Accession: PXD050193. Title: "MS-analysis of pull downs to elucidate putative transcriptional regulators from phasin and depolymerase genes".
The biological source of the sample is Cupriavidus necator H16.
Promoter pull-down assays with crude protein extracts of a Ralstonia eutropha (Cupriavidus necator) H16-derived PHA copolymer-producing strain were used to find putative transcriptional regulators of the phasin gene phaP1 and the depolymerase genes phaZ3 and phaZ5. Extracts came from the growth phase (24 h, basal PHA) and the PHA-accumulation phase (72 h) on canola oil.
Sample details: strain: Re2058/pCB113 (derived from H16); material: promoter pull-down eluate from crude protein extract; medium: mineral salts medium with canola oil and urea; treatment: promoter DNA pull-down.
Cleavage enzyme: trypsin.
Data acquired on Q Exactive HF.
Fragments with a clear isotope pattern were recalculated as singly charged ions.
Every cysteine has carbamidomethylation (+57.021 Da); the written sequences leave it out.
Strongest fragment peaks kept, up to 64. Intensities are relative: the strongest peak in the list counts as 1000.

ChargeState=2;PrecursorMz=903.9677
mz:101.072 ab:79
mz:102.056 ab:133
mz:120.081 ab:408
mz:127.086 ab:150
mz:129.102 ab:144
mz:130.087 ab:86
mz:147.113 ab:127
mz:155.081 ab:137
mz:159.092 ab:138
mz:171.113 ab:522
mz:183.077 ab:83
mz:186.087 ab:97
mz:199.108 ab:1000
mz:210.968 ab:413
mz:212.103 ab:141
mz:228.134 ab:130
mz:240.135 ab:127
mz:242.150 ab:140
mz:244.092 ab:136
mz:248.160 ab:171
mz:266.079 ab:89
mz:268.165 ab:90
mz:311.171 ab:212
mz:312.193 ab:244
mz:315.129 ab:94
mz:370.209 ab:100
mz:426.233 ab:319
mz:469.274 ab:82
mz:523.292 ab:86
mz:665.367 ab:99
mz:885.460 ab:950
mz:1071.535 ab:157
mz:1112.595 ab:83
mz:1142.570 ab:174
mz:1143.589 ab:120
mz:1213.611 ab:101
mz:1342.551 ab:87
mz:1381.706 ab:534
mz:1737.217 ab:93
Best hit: (+26)-TALNPAAAWPFPTGNRP
Confidence in the match: 0.85
Modifications: an acetaldehyde adduct on the N-terminus; Theoretical neutral mass: 1805.9213 Da; Precursor error: -0.3 ppm; Bond coverage: 8 of 16; Species: Cupriavidus necator; Neutral mass: 1805.921 Da
Annotation:
- 885.460: y8
- 1071.535: y9
- 1142.570: y10
- 1213.611: y11
- 1381.706: y13
- 199.108: b2
- 312.193: b3
- 426.233: b4
- 523.292: b5
- 665.367: b7
- 171.113: a2
- 212.103: internal NP
- 228.134: internal LN
- 240.135: internal PAA
- 311.171: internal PAAA
- 120.081: imm. F
- 159.092: imm. W